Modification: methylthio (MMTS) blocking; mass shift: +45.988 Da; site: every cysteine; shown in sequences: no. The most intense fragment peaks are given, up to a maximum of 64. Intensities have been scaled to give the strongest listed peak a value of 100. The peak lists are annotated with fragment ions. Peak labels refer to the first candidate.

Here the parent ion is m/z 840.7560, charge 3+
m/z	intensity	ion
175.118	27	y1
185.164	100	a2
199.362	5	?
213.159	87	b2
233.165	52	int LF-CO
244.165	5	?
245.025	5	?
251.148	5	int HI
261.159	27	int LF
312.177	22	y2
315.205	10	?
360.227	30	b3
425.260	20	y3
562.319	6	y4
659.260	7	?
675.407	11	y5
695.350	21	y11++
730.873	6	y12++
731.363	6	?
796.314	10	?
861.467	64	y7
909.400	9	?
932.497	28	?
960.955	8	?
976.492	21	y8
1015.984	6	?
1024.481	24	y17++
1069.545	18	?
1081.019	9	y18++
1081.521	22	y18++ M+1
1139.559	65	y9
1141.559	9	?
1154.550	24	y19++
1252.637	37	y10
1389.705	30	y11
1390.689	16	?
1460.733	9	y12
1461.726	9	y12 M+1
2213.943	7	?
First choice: VLFLEDDDLAHIYDGELHIHR (prob. 99%)
Precursor mass error: +0.7 ppm
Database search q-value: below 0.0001
Protein: Glutamine--fructose-6-phosphate aminotransferase [isomerizing] (GFA1, P14742)
Protein positions: 304-324
Taxon: Saccharomyces cerevisiae
Observed mass: 2519.246 Da

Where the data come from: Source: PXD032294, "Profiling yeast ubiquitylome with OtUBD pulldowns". Sampled organism(s): Saccharomyces cerevisiae. Sample conditions: material: whole cell lysate, affinity pulldown eluate; medium: YPD; time: mid-exponential phase. Proteins were subjected to digestion with trypsin. Mass spectrometer: Q Exactive.